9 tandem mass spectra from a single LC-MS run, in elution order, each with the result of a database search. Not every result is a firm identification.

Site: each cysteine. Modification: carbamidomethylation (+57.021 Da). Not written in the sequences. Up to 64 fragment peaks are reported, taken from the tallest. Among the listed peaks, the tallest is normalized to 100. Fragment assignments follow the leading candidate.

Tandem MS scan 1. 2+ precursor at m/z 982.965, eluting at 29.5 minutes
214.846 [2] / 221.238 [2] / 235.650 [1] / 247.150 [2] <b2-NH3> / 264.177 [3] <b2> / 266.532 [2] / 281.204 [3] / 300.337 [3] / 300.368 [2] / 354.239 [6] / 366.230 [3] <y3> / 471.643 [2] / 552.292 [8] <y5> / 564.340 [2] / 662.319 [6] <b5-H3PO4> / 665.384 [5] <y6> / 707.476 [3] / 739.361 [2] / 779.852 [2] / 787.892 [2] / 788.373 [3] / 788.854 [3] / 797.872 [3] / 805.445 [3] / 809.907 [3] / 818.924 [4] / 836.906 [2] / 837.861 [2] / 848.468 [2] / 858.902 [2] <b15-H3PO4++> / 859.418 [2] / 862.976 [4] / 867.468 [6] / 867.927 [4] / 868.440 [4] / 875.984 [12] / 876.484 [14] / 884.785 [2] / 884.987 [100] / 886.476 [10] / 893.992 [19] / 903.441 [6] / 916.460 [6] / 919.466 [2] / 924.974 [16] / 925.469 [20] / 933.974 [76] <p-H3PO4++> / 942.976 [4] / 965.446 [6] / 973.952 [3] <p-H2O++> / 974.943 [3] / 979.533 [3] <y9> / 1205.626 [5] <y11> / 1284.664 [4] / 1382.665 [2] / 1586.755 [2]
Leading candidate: TR[+6.0201]S[+79.9663]R[+6.0201]S[+79.9663]PESQVIGENTK[+4.0251]
P(correct): 85%
Close rivals: none found
Calculated monoisotopic mass: 1963.9106 Da; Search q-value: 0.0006; From protein: Isoform 2 of Zinc finger Ran-binding domain-containing protein 2 (ZRANB2, O95218-2); Residues the ladder does not order: T1-R2, S3-S5, P6-E7, S8-V10, G12-E13, N14-K16

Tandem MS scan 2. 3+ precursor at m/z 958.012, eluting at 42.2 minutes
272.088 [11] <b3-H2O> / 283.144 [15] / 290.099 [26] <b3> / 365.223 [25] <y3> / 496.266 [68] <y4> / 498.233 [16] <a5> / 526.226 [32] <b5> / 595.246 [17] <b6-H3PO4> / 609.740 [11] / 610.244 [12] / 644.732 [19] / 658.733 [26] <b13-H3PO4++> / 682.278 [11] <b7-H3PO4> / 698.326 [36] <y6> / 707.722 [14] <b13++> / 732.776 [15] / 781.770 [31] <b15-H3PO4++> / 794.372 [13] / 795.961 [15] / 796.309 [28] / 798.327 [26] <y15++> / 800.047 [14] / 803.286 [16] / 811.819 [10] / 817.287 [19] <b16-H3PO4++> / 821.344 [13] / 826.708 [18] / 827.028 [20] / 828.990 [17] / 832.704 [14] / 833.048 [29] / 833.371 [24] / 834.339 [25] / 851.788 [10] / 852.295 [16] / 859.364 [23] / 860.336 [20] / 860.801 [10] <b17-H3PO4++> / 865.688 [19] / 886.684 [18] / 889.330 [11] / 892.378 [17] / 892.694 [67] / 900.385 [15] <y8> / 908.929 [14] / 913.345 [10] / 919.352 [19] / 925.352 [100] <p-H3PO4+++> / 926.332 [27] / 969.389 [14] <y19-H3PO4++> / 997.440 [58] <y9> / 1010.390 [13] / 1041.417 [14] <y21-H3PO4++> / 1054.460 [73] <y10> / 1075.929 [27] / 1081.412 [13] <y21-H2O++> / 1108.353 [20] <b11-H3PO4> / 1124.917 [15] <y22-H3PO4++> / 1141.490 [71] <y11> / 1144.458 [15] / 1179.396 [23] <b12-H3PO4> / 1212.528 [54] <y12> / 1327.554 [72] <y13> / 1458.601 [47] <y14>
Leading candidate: SSDVHS[+79.9663]SGS[+79.9663]SDAHMDASGPSDSDMPSR[+6.0201]
P(correct): 40%
Close rivals: SSDVHS[+79.9663]SGSS[+79.9663]DAHMDASGPSDSDMPSR[+6.0201] [35%]; SSDVHSS[+79.9663]GSS[+79.9663]DAHMDASGPSDSDMPSR[+6.0201] [10%]; SSDVHSS[+79.9663]GS[+79.9663]SDAHMDASGPSDSDMPSR[+6.0201] [10%]
The fragments leave the site open.
From protein: U2 snRNP-associated SURP motif-containing protein (U2SURP, O15042)

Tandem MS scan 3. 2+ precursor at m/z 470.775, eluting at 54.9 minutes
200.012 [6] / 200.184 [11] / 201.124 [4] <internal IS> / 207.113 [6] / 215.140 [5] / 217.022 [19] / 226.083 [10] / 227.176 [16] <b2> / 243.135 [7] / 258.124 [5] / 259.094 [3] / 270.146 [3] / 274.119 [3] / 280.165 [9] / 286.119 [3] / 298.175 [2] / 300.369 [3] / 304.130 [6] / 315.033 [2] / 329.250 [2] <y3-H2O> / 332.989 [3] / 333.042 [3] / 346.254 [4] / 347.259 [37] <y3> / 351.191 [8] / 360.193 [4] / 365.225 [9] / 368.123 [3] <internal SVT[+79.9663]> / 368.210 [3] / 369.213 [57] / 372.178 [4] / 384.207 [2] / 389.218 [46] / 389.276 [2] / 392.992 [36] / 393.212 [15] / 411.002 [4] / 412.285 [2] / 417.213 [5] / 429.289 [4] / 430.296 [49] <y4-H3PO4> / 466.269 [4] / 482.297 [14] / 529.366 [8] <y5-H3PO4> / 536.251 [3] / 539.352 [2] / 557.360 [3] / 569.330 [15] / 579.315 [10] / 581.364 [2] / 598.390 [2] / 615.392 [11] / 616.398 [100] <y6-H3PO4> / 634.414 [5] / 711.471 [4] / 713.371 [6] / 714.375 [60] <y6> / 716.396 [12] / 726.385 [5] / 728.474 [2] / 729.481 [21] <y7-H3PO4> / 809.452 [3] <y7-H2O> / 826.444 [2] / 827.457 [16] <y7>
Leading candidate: IISVT[+79.9663]PVK[+4.0251]
P(correct): 98%
Close rivals: none found
Calculated monoisotopic mass: 939.5344 Da; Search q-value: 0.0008; From protein: Sister chromatid cohesion protein PDS5 homolog A (PDS5A, Q29RF7); Residues the ladder does not order: S3-T5, P6-K8

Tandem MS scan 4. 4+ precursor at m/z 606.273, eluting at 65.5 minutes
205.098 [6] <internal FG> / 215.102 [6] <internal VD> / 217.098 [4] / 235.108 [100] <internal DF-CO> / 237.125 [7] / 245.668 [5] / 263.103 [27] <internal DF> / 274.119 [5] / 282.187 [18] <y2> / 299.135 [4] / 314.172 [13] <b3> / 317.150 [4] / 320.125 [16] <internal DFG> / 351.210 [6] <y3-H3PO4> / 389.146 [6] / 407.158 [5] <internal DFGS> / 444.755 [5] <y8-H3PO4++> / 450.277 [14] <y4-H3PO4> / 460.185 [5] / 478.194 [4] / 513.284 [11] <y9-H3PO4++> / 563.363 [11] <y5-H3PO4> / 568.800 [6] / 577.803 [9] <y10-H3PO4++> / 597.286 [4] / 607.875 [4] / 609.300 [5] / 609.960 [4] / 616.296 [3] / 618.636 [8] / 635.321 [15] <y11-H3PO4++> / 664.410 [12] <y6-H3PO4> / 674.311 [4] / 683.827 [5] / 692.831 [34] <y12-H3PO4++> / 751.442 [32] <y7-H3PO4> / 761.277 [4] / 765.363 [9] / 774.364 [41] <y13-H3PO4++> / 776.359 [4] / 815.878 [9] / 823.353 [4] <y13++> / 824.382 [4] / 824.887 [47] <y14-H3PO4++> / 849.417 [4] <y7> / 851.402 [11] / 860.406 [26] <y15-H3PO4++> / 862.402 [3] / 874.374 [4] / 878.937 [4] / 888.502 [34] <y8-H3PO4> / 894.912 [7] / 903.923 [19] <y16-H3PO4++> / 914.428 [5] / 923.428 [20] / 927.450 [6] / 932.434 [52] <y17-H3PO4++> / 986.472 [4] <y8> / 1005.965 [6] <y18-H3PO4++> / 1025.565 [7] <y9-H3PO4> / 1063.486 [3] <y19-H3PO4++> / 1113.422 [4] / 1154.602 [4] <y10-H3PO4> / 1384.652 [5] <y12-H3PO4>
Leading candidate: VVDFGSATYDDEHHSTLVS[+79.9663]TR[+6.0201]
P(correct): 95%
Close rivals: none found
Calculated monoisotopic mass: 2421.0581 Da; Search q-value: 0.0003; Residues the ladder does not order: V1-D3, F4-T8, Y9-H13, S15-S19, T20-R21

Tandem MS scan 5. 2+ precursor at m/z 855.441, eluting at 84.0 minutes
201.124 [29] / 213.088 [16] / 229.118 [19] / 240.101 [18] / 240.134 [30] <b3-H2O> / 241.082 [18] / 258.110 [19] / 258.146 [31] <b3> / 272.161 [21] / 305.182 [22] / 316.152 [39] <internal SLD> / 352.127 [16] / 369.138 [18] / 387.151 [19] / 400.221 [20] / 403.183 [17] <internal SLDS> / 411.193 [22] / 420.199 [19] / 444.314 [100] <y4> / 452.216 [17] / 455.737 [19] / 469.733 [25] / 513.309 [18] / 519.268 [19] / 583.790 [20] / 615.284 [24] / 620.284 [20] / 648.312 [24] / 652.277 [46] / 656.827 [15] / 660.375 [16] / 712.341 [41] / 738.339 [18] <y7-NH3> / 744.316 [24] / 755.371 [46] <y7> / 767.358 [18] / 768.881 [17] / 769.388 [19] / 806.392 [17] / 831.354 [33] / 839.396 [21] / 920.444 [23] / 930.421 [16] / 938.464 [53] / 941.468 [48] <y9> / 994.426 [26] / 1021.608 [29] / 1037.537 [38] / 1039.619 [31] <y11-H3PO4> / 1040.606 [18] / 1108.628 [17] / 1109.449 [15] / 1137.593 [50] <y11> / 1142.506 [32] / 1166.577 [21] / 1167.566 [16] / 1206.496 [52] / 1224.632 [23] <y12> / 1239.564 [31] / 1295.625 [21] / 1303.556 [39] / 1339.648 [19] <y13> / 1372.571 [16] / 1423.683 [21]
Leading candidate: AVSLDSPVSVGSS[+79.9663]PPVK[+4.0251]
P(correct): 60%
Close rivals: AVSLDSPVSVGS[+79.9663]SPPVK[+4.0251] [10%]
The fragments leave the site open.

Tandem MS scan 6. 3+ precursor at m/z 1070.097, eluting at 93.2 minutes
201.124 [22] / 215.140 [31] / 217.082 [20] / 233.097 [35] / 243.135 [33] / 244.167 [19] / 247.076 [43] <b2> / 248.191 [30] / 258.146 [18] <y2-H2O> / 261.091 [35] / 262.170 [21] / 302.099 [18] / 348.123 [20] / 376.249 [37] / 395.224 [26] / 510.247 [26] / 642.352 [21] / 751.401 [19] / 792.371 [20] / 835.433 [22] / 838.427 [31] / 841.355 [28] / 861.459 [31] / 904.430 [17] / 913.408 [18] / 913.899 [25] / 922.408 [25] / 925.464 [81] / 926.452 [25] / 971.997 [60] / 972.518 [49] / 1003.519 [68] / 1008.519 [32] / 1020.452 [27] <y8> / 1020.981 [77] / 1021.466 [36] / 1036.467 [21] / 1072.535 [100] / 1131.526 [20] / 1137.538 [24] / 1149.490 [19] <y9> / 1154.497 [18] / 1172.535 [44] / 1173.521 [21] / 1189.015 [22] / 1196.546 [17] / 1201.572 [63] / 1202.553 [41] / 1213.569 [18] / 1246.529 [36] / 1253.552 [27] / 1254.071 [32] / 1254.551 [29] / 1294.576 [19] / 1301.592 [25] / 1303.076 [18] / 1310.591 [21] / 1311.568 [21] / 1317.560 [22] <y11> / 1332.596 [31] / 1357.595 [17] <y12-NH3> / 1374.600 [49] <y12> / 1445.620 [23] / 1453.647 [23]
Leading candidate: MDIS[+79.9663]EILESSSSDDEDGPAEENDEEKEK selected as M+1
P(correct): 20%
Close rivals: MDISEILES[+79.9663]SSSDDEDGPAEENDEEKEK selected as M+1 [10%]; MDISEILESSSS[+79.9663]DDEDGPAEENDEEKEK selected as M+1 [10%]; MDISEILESS[+79.9663]SSDDEDGPAEENDEEKEK selected as M+1 [10%]
The fragments leave the site open.

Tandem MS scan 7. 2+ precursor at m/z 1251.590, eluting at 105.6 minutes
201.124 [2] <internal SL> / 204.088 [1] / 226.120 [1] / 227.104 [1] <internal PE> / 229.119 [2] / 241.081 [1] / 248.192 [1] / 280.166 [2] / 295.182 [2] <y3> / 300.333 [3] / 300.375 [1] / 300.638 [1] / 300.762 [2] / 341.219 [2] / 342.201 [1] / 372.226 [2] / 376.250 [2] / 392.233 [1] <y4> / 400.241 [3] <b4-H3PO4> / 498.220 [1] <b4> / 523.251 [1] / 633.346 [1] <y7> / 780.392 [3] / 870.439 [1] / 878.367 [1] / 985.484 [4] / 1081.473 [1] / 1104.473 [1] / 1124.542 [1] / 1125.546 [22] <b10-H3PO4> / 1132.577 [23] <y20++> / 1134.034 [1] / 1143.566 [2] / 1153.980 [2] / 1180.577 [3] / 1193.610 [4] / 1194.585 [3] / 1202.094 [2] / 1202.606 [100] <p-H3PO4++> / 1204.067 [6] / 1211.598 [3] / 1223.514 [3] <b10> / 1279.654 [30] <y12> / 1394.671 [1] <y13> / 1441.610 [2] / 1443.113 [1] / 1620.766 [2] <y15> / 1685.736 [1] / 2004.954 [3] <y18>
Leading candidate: AS[+79.9663]PR[+6.0201]PWTPEDPWSLYGPSPGGR[+6.0201]
P(correct): 90%
Close rivals: none found
Calculated monoisotopic mass: 2501.1568 Da; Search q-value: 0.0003; From protein: Nuclear factor of activated T-cells, cytoplasmic 4 (NFATC4, Q14934); Residues the ladder does not order: A1-S2, P3-R4, P5-T7, P8-E9, P11-Y15, G16-S18, G20-R22

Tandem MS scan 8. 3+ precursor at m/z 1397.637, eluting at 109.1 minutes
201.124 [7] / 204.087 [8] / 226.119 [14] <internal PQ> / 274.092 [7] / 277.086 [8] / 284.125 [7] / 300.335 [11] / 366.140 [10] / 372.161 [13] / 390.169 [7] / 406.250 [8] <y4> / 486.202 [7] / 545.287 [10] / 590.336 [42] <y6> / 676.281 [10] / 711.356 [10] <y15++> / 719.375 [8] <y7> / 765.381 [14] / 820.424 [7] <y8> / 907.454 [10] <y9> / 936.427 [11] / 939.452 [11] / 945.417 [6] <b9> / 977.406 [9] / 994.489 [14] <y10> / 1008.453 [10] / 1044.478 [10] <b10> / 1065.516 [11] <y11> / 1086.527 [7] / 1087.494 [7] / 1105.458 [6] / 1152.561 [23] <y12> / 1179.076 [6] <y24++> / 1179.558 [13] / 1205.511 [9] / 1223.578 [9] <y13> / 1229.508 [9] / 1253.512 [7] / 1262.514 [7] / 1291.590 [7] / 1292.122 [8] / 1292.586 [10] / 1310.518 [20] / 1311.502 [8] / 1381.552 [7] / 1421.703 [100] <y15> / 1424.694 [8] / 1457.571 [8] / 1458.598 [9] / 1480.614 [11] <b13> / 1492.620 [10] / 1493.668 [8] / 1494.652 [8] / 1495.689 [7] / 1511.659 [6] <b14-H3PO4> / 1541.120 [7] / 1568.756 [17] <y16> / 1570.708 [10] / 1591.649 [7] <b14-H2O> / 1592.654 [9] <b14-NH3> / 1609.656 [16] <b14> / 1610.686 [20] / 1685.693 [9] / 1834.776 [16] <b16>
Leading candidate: VPPSS[+79.9663]PATQVCFEEPQPSTSTSDLFPTASASSTEPSPAGR[+6.0201]
P(correct): 65%
Close rivals: VPPS[+79.9663]SPATQVCFEEPQPSTSTSDLFPTASASSTEPSPAGR[+6.0201] [15%]; VPPSSPAT[+79.9663]QVCFEEPQPSTSTSDLFPTASASSTEPSPAGR[+6.0201] [5%]
The fragments leave the site open.
From protein: E3 ubiquitin-protein ligase CHFR (CHFR, Q96EP1)

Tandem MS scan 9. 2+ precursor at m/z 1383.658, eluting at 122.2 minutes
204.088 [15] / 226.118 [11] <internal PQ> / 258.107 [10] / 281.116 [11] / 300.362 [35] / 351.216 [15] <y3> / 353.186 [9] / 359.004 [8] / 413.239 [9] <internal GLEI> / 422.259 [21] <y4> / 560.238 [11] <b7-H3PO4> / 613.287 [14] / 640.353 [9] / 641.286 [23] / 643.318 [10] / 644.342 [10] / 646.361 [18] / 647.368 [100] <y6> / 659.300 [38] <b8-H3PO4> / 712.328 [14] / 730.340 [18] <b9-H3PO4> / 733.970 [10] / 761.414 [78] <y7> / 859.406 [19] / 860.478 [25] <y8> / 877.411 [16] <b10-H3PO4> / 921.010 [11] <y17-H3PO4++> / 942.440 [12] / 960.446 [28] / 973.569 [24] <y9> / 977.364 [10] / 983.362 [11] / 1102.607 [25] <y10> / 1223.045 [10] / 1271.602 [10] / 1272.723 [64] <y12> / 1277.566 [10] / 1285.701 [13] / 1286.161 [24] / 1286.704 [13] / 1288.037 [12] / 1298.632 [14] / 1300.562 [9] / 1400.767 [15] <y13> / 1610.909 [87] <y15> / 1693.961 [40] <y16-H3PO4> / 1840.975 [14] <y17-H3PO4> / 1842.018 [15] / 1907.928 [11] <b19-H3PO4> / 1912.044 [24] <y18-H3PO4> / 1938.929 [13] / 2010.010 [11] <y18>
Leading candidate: S[+79.9663]SGTASSVAFT[+79.9663]PLQGLEIVNPQAAEK[+4.0251]
P(correct): 40%
Close rivals: SSGTAS[+79.9663]SVAFT[+79.9663]PLQGLEIVNPQAAEK[+4.0251] [15%]; SS[+79.9663]GTASSVAFT[+79.9663]PLQGLEIVNPQAAEK[+4.0251] [15%]; SSGTASS[+79.9663]VAFT[+79.9663]PLQGLEIVNPQAAEK[+4.0251] [15%]
The fragments leave the site open.
From protein: U4/U6 small nuclear ribonucleoprotein Prp31 (PRPF31, Q8WWY3)

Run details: Sampled organism(s): Homo sapiens. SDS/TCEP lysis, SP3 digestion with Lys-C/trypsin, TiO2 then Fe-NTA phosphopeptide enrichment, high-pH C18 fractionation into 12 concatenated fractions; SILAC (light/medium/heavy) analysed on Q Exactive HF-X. Sample conditions: strain: Jurkat (CD22BBz CAR clone) co-incubated with NALM6; material: cells; time: 15 min co-incubation; extract: phosphopeptides (TiO2 and Fe-NTA enrichment); fraction: high pH fraction 6. The peptides come from proteins digested with trypsin. Acquired on Q Exactive HF-X with HCD.